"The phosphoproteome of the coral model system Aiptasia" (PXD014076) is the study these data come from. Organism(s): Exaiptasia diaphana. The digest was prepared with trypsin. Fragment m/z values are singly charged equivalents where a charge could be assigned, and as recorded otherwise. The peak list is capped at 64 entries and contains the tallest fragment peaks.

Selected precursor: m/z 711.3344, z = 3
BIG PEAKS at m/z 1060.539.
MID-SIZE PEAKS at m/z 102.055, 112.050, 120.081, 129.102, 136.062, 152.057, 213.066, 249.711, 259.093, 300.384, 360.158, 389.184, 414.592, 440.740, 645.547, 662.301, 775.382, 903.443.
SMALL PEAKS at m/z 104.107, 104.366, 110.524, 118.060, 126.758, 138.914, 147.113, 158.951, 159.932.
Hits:
  EELQTAVEEAEGALEAEEGK (confidence 0.90)
Modified residues: none | Calculated mass: 2130.9805 Da | Precursor mass error: +0.4 ppm | Cleavages seen: 5 of 19 | Precursor neutral mass: 2130.981 Da
Ion assignments: 147.113 (y1), 662.301 (y6), 775.382 (y7), 903.443 (y9), 259.093 (b2), 129.102 (y1-H2O), 102.055 (a1)